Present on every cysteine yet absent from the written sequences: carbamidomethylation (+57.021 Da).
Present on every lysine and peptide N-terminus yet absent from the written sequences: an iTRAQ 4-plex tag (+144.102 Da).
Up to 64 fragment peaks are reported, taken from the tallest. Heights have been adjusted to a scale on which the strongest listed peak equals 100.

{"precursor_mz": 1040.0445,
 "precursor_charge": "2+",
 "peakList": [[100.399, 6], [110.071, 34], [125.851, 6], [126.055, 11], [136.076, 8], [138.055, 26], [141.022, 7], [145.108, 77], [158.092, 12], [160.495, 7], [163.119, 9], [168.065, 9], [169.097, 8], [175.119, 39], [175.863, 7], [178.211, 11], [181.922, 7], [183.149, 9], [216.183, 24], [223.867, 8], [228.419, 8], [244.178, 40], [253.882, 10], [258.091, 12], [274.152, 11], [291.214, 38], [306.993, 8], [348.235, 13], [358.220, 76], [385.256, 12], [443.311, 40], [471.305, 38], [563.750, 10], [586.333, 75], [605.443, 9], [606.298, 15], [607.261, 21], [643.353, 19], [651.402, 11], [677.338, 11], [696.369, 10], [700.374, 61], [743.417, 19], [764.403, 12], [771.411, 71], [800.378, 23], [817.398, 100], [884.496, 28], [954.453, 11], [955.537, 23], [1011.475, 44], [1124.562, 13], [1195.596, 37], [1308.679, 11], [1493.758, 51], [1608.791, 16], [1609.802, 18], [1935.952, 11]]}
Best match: VNIDGGAIALGHPLGASGCR
Estimated probability: 99%
Mods: only the fixed ones
Precursor mass error: -3.3 ppm
Cleavages seen: 14 of 19
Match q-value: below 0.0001
From protein: Acetyl-CoA acetyltransferase, cytosolic (Acat2, Q8CAY6)
Precursor neutral mass: 2078.074 Da
Fragment ions: 110.071: H immonium | 145.108: whole tag | 158.092: y_1-17 | 175.119: y_1 | 216.183: a_1 | 244.178: b_1 | 358.220: b_2 | 443.311: a_3 | 471.305: b_3 | 586.333: b_4 | 607.261: y_6 | 643.353: b_5 | 700.374: b_6 | 743.417: a_7 | 771.411: b_7 | 800.378: y_8-17 | 817.398: y_8 | 884.496: b_8 | 954.453: y_9 | 955.537: b_9 | 1011.475: y_10 | 1124.562: y_11 | 1195.596: y_12 | 1308.679: y_13 | 1493.758: y_16 | 1608.791: y_17 | 1609.802: y_17 isotope

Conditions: The sample was sourced from Mus musculus. Recorded for this sample: material: sperm; itraq mix: Cmtm4 knockout and wild type. The protein sample was treated with trypsin for digestion. The instrument was Q Exactive.